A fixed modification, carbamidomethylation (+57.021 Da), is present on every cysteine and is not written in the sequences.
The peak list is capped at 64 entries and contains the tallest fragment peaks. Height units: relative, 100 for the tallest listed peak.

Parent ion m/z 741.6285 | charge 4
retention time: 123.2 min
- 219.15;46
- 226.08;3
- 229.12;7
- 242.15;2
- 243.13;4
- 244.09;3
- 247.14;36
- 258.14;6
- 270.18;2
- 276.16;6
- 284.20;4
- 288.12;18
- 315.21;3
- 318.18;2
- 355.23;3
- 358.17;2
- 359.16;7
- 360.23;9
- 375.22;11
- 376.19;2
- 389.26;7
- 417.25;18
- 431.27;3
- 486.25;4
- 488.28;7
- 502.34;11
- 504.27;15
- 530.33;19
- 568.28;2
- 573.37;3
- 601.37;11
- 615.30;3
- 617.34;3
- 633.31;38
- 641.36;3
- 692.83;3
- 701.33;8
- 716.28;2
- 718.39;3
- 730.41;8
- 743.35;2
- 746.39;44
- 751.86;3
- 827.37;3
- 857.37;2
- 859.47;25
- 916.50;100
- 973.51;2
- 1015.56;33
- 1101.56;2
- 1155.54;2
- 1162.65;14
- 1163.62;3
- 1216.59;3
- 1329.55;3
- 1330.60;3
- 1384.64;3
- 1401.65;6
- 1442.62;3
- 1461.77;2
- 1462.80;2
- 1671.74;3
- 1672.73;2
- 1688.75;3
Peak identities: 276.16 y2 | 375.22 y3 | 504.27 y4 | 633.31 y5 | 746.39 y6 | 916.50 y8 | 1015.56 y9 | 1162.65 y10 | 1461.77 y13 | 247.14 b2 | 360.23 b3 | 417.25 b4 | 530.33 b5 | 601.37 b6 | 730.41 b7 | 973.51 b9 | 1101.56 b10 | 1216.59 b11 | 1401.65 b13 | 258.14 y2-H2O | 486.25 y4-H2O | 615.30 y5-H2O | 1384.64 b13-NH3 | 1671.74 b16-NH3 | 219.15 a2 | 389.26 a4 | 502.34 a5 | 573.37 a6 | 226.08 int EN-H2O | 229.12 int DL | 242.15 int GLA | 243.13 int IE | 244.09 int EN | 270.18 int VIG | 284.20 int IGL | 288.12 int TAD | 355.23 int IGLA | 359.16 int ATAD | 376.19 int DLF
Proposed sequence: FVIGLAEENQDNATADLFVGLIEEVEK (confidence 0.99)
Mods: none | Elemental formula: C132H207N31O46 | Calculated mass: 2962.4811 Da | Matched intensity: 84% | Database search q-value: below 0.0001 | Organism: Bacillus subtilis | Measured neutral mass: 2962.485 Da | Order taken from the database: F1-V2, E8-N9, N12-A13, A15-L17, G20-L21, E26-K27

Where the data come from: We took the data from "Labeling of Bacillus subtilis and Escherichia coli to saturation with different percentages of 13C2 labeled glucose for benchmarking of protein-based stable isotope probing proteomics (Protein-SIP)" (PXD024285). The study covers Escherichia coli and Bacillus subtilis subsp. subtilis 6051-HGW. Experimental condition: strain: ATCC 6051; material: cells; medium: Bacillus minimal medium with glucose; treatment: glucose-2-13C labeling; dose: 0% 13C2 glucose (natural abundance). Proteins were proteolysed with trypsin. Mass spectrometer Q Exactive Plus, fragmentation HCD.